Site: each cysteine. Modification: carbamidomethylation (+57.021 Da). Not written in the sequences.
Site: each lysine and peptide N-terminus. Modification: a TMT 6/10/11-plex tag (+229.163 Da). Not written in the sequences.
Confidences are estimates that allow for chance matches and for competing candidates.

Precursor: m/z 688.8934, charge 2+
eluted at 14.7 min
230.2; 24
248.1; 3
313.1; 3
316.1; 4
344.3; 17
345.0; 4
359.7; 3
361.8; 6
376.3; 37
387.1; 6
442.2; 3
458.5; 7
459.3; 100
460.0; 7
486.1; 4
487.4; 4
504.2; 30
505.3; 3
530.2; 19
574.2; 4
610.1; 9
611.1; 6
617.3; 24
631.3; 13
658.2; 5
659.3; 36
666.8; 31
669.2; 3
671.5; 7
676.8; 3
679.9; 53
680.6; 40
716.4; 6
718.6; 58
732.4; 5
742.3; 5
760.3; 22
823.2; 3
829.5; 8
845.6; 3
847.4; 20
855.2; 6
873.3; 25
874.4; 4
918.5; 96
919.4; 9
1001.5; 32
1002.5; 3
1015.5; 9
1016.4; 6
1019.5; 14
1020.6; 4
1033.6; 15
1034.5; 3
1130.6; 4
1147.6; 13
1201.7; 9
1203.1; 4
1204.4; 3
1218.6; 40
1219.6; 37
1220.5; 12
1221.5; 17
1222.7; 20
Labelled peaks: {"376.3": "y1 +K", "504.2": "y2 +Q", "617.3": "y3 +L", "718.6": "y4 +T", "359.7": "y4++", "847.4": "y5 +E", "918.5": "y6 +A", "1033.6": "y7 +D", "344.3": "b1 +N", "459.3": "b2 +D", "530.2": "b3 +A", "659.3": "b4 +E", "760.3": "b5 +T", "873.3": "b6 +L", "1001.5": "b7 +Q", "829.5": "y5-H2O", "1015.5": "y7-H2O", "442.2": "b2-NH3", "742.3": "b5-H2O", "316.1": "a1", "631.3": "a4", "732.4": "a5", "679.9": "p-H2O++", "505.3": "y2 M+1", "874.4": "b6 M+1", "919.4": "y6 M+1", "1002.5": "b7 M+1", "1016.4": "y7-H2O M+1", "1034.5": "y7 M+1"}
Sequence: NDAETLQK (confidence 0.99)
Theoretical neutral mass: 1375.7713 Da; Mass error: +0.7 ppm; Bonds covered: 7 of 7; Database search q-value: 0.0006; Observed mass: 1375.772 Da; Order not shown by the fragments: none

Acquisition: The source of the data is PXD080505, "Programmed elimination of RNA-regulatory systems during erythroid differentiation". Organisms in this study: Homo sapiens and Mus musculus. Sample details: material: sorted blood reticulocytes; method: TMT multiplexed, SPS-MS3 with FAIMS; fraction: BPRP fraction 08. The digest was prepared with trypsin. Fragmented by CID. Fragment tolerance: 0.5 m/z.